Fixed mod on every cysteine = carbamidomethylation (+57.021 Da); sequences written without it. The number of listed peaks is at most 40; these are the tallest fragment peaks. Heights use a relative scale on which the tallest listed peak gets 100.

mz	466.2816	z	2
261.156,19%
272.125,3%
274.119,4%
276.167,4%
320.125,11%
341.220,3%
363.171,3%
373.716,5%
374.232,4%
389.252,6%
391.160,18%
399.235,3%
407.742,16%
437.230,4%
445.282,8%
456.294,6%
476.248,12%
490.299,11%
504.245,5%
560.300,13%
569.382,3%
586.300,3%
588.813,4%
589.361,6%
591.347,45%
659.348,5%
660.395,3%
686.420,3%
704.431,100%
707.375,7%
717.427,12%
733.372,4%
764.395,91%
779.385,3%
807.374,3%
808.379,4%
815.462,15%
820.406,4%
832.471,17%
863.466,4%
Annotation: 276.17 y_2, 341.22 b_3, 389.25 y_3, 407.74 y_7-H2O 2+, 490.30 y_4, 591.35 y_5, 686.42 y_6-H2O, 704.43 y_6, 815.46 y_7-NH3
Call: VQLTTLTR (prob. 99%)
Modified residues: none | Monoisotopic mass: 930.5498 Da | Bonds covered: 5 of 7 | Precursor neutral mass: 930.549 Da | Stretches of unproven order: V1-Q2, T7-R8

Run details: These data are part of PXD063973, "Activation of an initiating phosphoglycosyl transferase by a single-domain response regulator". This one is from Myxococcus xanthus DK 1622. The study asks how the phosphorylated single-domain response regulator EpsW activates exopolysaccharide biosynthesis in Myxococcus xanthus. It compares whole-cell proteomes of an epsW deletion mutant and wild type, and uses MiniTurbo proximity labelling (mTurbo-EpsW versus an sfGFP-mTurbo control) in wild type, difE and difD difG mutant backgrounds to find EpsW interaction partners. Sample details: strain: DK1622 background; material: cells. Digest: trypsin. Instrument = Orbitrap Exploris 480; fragmentation = HCD.